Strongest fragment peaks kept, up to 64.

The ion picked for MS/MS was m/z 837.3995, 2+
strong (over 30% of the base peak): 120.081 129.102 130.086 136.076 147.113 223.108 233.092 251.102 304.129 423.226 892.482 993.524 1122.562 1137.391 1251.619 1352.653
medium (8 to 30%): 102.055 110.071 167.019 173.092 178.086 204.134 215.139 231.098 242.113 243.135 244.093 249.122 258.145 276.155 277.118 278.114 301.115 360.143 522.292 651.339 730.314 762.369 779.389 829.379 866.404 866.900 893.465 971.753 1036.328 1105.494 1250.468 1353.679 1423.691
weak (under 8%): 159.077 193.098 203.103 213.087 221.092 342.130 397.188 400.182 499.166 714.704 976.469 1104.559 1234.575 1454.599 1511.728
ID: YSATEETLQEVFEK
Estimated probability: 0.99
Other contenders: nothing close
PTMs: none | Formula: C74H112N16O28 | Calculated mass: 1672.7832 Da | Backbone bonds with an ion: 12 of 13 | Protein: Nucleolin (NCL, P19338) | Protein positions: 495-508 | Protein's organism: Homo sapiens | Neutral mass: 1672.784 Da | Residues whose order the peaks leave open: Y1-S2
Explained peaks: 147.113 [y1 +K], 276.155 [y2 +E], 423.226 [y3 +F], 522.292 [y4 +V], 651.339 [y5 +E], 779.389 [y6 +Q], 892.482 [y7 +L], 993.524 [y8 +T], 1122.562 [y9 +E], 1251.619 [y10 +E], 1352.653 [y11 +T], 1423.691 [y12 +A], 251.102 [b2 +YS], 129.102 [y1-H2O], 130.086 [y1-NH3], 258.145 [y2-H2O], 762.369 [y6-NH3], 1104.559 [y9-H2O], 1234.575 [y10-NH3], 233.092 [b2-H2O], 304.129 [b3-H2O], 223.108 [a2], 159.077 [SA internal], 173.092 [AT internal], 203.103 [TE-CO internal], 213.087 [TE-H2O internal], 215.139 [TL internal], 231.098 [TE internal], 249.122 [FE-CO internal], 277.118 [FE internal], 102.055 [imm. E], 120.081 [imm. F], 136.076 [imm. Y]

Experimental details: Organism: Homo sapiens. Sample details: method: Q Exactive, LC-MS/MS. The fragmentation method was HCD.